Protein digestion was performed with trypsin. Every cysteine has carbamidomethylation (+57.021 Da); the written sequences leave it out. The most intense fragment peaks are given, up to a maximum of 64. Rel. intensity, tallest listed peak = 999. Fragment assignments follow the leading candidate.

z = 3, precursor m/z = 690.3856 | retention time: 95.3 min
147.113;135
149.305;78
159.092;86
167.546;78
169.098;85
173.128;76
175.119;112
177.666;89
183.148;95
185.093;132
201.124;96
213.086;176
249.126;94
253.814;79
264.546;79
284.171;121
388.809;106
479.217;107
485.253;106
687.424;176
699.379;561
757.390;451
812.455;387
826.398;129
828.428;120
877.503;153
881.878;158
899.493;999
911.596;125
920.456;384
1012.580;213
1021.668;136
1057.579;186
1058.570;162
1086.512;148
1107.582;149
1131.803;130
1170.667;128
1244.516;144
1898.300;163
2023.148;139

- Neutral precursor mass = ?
  2068.135 Da [(m/z − 1.00728) × 3].

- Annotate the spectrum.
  {"y(1) +K": 147.113, "y(2) +H": 284.171, "y(4) +NS": 485.253, "y(6) +TI": 699.379, "y(7) +L": 812.455, "y(9) +IS": 1012.580, "b(6)": 687.424, "b(8) +PD": 899.493, "b(10) +SA": 1057.579, "b(11) +I": 1170.667, "int IS-28": 173.128, "int PD-28": 185.093, "int IS": 201.124, "int PD": 213.086}

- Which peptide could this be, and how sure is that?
  KYGKPIPDSAISLTINSHK
Posterior probability: 99%
Alternatives: none close

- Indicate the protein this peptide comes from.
  CDP-diacylglycerol pyrophosphatase (cdh, A0A7K1P1N2, Helicobacter pylori), residues 107 to 125.

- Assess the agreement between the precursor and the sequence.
  The calculated value is m/z 690.3845, and the resulting error is +1.6 ppm.